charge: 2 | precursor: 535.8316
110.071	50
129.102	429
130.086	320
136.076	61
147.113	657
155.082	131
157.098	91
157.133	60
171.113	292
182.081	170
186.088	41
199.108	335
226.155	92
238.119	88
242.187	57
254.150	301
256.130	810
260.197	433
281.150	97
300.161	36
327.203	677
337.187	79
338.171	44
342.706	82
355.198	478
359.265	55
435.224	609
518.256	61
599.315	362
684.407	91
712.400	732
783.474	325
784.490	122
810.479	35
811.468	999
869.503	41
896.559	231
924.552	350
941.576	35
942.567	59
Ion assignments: 147.113 y1 +K, 260.197 y2 +L, 359.265 y3 +V, 599.315 b5, 300.161 b5++, 712.400 b6 +I, 811.468 b7 +V, 924.552 b8 +L, 129.102 y1-H2O, 130.086 y1-NH3, 242.187 y2-H2O, 869.503 y7-NH3, 157.133 a2, 684.407 a6, 783.474 a7, 896.559 a8
Shortlist:
- AIREEIVLK, probability 98%
Mods: none; Molecular formula: C48H87N13O14; Theoretical neutral mass: 1069.6495 Da; Measured neutral mass: 1069.649 Da; Cleavage: one end was not made by the enzyme

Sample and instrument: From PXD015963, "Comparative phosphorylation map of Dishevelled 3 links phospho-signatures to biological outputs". Origin (species): Homo sapiens. Sample conditions: strain: HEK293T; material: cells, anti-FLAG immunoprecipitate (DVL3 gel band); genotype: FLAG-DVL3 overexpression; treatment: TTBK2 co-expression; extract: unenriched digest. Proteolysis: trypsin. The spectra come from LTQ Orbitrap Elite, and fragmentation was by HCD.